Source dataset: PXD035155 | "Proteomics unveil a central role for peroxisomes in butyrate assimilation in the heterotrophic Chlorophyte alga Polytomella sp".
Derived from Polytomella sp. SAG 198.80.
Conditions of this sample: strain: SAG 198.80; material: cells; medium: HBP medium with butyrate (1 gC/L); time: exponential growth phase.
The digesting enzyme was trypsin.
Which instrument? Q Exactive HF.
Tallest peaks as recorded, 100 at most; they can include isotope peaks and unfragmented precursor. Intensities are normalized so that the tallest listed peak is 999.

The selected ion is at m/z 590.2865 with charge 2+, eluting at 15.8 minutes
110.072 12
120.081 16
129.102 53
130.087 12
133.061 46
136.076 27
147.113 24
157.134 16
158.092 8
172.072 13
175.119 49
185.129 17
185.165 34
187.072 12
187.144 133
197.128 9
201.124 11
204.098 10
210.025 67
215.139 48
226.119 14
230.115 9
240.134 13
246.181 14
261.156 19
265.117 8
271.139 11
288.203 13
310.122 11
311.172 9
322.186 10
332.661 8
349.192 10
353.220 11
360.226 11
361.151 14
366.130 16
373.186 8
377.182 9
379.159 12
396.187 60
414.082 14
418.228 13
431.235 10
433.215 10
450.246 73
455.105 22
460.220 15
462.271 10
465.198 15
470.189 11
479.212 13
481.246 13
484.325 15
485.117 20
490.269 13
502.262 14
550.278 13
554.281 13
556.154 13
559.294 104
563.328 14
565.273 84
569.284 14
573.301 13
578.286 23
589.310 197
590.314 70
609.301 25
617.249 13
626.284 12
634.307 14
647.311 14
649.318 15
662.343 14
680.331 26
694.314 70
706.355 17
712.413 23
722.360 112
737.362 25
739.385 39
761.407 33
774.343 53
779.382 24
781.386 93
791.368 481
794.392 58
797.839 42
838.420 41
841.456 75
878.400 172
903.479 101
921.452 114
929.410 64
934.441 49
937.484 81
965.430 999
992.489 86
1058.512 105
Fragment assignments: 175.119 y1, 322.186 y2, 450.246 y3, 565.273 y4, 694.314 y5, 791.368 y6, 396.187 y6²⁺, 878.400 y7, 965.430 y8, 215.139 b2, 158.092 y1-NH3, 433.215 y3-NH3, 774.343 y6-NH3, 197.128 b2-H2O, 187.144 a2, 201.124 internal-LS, 470.189 internal-PEDQ, 120.081 imm(F)
Sequence: TLSSPEDQFR
Posterior probability: 99%
Modified residues: none | Elemental formula: C50H78N14O19 | Matched intensity: 48% | Cleavages seen: 8 of 9 | Observed mass: 1178.558 Da | Order not shown by the fragments: T1-L2